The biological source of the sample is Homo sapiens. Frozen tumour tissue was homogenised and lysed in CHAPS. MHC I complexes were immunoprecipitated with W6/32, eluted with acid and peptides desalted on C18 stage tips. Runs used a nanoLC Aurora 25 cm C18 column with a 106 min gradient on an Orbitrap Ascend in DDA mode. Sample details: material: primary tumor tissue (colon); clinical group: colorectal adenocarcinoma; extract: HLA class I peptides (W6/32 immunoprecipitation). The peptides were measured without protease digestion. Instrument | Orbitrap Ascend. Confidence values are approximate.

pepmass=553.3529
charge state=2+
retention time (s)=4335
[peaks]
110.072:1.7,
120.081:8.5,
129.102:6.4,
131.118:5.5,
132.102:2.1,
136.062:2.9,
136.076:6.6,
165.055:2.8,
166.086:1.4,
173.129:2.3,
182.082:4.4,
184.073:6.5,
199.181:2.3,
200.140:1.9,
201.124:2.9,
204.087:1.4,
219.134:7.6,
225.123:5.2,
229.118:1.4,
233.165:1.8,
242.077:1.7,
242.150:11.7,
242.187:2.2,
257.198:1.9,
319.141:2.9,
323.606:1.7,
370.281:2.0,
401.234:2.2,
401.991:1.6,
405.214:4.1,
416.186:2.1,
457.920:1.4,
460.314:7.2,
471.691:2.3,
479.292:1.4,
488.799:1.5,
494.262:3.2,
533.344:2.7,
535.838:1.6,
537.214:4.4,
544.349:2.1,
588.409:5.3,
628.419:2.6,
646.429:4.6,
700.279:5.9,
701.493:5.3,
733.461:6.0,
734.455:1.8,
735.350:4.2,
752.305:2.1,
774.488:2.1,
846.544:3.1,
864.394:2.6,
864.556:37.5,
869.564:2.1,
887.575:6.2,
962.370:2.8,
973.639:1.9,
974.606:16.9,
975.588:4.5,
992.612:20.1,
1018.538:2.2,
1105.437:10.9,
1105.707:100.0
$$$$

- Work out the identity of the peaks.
  132.102 y1+ +I
588.409 y5+
701.493 y6+ +L
864.556 y7+ +Y
992.612 y8+ +Q
242.150 b2+ +IQ
405.214 b3+ +Y
974.606 b8+
242.187 y2-H2O+
846.544 y7-H2O+
975.588 y8-NH3+
225.123 b2-NH3+
479.292 b8-NH3++
544.349 parent-H2O++
1105.707 parent+
370.281 KIK internal
136.076 Imm-Y

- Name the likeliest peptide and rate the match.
  - IQYLSKIKI (98%)

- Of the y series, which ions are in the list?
  y1, y5, y6, y7 and y8.